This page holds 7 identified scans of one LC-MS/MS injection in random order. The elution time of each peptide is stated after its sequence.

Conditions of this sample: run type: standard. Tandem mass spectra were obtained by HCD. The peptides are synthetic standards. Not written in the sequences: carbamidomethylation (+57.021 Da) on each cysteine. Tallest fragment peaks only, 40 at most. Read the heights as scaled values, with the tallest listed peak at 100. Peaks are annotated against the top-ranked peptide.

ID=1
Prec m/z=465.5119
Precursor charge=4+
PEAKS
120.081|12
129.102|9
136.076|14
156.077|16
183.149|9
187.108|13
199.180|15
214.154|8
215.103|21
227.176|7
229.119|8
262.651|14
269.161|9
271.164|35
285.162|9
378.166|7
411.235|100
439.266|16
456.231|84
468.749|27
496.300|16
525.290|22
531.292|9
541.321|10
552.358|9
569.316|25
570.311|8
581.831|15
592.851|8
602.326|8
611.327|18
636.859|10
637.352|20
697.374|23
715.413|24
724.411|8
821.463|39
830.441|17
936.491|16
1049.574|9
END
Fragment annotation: 199.18 [internal IL-CO] | 227.18 [internal IL] | 229.12 [internal LD] | 285.16 [b5^2] | 411.24 [y7^2] | 456.23 [b4] | 468.75 [y8^2] | 496.30 [y4] | 525.29 [y9^2] | 541.32 [a5] | 569.32 [b5] | 581.83 [y10^2] | 611.33 [y5] | 636.86 [y11-H2O^2] | 637.35 [y11-NH3^2] | 697.37 [b6] | 724.41 [y6] | 821.46 [y7] | 936.49 [y8] | 1049.57 [y9]
Best candidate: ARNNIQILDPLDHIAR (prob. 99%)
Eluted at 40.8 min

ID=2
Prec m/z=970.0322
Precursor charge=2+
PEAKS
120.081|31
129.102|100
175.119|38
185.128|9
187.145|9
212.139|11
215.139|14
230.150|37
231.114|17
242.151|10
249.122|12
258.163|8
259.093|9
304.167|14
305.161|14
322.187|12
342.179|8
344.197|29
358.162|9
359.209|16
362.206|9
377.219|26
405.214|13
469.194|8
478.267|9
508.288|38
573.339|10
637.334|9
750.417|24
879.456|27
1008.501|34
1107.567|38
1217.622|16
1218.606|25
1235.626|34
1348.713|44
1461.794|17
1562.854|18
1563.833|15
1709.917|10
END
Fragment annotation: 120.08 [imm F] | 175.12 [y1] | 187.15 [internal TL-CO] | 212.14 [b2-H2O] | 215.14 [internal TL] | 230.15 [b2] | 231.11 [internal FT-H2O] | 242.15 [internal LQ] | 249.12 [internal FT] | 259.09 [internal EE] | 305.16 [y2-NH3] | 322.19 [y2] | 344.20 [internal FTL-H2O] | 358.16 [internal VEE] | 359.21 [b3-H2O] | 362.21 [internal FTL] | 377.22 [b3] | 478.27 [b4] | 508.29 [y4] | 573.34 [b5-H2O] | 637.33 [y5] | 750.42 [y6] | 879.46 [y7] | 1008.50 [y8] | 1107.57 [y9] | 1217.62 [y10-H2O] | 1218.61 [y10-NH3] | 1235.63 [y10] | 1348.71 [y11] | 1461.79 [y12] | 1562.85 [y13] | 1709.92 [y14]
Best candidate: TKFTLLQVEELESVFR (prob. 99%)
Eluted at 54.2 min

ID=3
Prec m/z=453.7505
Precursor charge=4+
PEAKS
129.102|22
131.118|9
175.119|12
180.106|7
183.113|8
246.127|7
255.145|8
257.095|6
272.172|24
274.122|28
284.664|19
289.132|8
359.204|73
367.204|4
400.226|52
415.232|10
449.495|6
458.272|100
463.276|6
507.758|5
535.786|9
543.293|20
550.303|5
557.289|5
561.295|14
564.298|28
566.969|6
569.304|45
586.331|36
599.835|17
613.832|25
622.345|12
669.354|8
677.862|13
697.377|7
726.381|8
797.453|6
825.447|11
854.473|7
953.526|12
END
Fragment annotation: 175.12 [y1] | 180.11 [y3^2] | 246.13 [a2] | 255.15 [y2-NH3] | 272.17 [y2] | 274.12 [b2] | 284.66 [y5-H2O^2] | 289.13 [internal CK] | 359.20 [y3] | 449.50 [p-NH3^4] | 458.27 [y4] | 535.79 [b9^2] | 564.30 [b10^2] | 566.97 [y15^3] | 569.30 [y5-NH3] | 586.33 [y5] | 613.83 [b11^2] | 669.35 [b12-NH3^2] | 677.86 [b12^2] | 697.38 [y13-NH3^2]
Best candidate: LCKPNTKEVGVQVSPR (prob. 99%)
Eluted at 22.0 min

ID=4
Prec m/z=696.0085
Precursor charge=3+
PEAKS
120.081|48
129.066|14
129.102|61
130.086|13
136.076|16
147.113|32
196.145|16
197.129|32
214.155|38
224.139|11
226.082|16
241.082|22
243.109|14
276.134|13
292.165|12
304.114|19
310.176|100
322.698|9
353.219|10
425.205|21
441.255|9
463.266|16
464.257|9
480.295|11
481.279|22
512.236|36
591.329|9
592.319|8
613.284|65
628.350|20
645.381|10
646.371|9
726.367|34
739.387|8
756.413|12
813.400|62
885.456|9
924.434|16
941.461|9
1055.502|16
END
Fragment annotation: 120.08 [imm F] | 129.10 [y1-H2O] | 130.09 [y1-NH3] | 136.08 [imm Y] | 147.11 [y1] | 214.16 [a2] | 224.14 [b2-H2O] | 243.11 [internal NQ] | 276.13 [internal QF] | 292.17 [y2-H2O] | 304.11 [internal TSD] | 310.18 [y2] | 353.22 [b3-NH3] | 425.21 [y3] | 480.30 [b4-H2O] | 481.28 [b4-NH3] | 512.24 [y4] | 613.28 [y5] | 628.35 [b5-NH3] | 726.37 [y6] | 813.40 [y7] | 885.46 [b7-NH3] | 924.43 [y8-NH3] | 941.46 [y8] | 1055.50 [y9]
Best candidate: QIKQFQEENQSLTSDYK (prob. 99%)
Eluted at 27.3 min

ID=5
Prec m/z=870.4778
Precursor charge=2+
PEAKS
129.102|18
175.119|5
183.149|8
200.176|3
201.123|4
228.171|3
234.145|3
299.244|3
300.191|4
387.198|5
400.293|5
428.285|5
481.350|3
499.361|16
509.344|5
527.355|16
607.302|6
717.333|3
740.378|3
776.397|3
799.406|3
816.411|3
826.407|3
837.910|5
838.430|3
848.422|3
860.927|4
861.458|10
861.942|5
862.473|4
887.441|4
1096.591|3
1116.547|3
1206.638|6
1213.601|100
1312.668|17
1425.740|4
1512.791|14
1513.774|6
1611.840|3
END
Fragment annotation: 175.12 [y1] | 200.18 [a2] | 201.12 [internal SI] | 228.17 [b2] | 300.19 [internal VSI] | 387.20 [y3] | 400.29 [a4] | 428.29 [b4] | 499.36 [a5] | 509.34 [b5-H2O] | 527.36 [b5] | 607.30 [y11^2] | 717.33 [y6] | 816.41 [y7] | 887.44 [y8] | 1116.55 [y10] | 1213.60 [y11] | 1312.67 [y12] | 1425.74 [y13] | 1512.79 [y14] | 1611.84 [y15]
Best candidate: KVSIVPTQAVCGLPDR (prob. 99%)
Eluted at 35.2 min

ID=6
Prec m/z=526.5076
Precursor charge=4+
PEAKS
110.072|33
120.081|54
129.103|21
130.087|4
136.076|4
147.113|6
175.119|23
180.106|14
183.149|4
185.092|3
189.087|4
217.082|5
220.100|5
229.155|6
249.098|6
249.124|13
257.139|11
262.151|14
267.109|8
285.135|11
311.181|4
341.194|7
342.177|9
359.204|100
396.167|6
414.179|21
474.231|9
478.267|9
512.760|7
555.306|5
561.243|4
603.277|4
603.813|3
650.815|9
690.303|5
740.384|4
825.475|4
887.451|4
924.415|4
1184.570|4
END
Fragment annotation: 110.07 [imm H] | 120.08 [imm F] | 175.12 [y1] | 180.11 [y3^2] | 185.09 [internal PS] | 189.09 [internal SE-CO] | 217.08 [internal SE] | 249.10 [internal EH-H2O] | 249.12 [a2] | 257.14 [internal HF-CO] | 262.15 [y2] | 267.11 [internal EH] | 285.14 [internal HF] | 341.19 [y3-H2O] | 342.18 [y3-NH3] | 359.20 [y3] | 396.17 [b3-H2O] | 414.18 [b3] | 474.23 [y4] | 561.24 [b4] | 603.28 [y5] | 650.82 [b10^2] | 690.30 [y6]
Best candidate: FEHFFLHREGISEDPSR (prob. 99%)
Eluted at 29.9 min

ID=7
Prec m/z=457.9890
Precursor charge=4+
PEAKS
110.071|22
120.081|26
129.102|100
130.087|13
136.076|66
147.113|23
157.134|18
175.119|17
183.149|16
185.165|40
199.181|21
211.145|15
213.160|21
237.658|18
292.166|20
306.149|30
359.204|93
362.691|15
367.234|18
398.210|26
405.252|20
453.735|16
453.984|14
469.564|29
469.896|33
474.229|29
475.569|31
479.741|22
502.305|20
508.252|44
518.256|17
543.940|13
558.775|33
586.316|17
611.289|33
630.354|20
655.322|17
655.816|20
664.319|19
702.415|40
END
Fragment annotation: 110.07 [imm H] | 136.08 [imm Y] | 175.12 [y1] | 183.15 [internal LP-CO] | 211.15 [internal LP] | 292.17 [b2] | 306.15 [y5^2] | 359.20 [y3] | 362.69 [y6^2] | 398.21 [y7^2] | 405.25 [b3] | 453.74 [p-NH3^4] | 453.98 [p-NH3^4 isotope] | 474.23 [y4] | 475.57 [y13^3] | 479.74 [y8^2] | 502.31 [b4] | 508.25 [y9^2] | 558.78 [y10^2] | 611.29 [y5] | 655.32 [y12-H2O^2] | 655.82 [y12-NH3^2] | 664.32 [y12^2]
Best candidate: YKLPPNTGYALHDPSR (prob. 99%)
Eluted at 27.7 min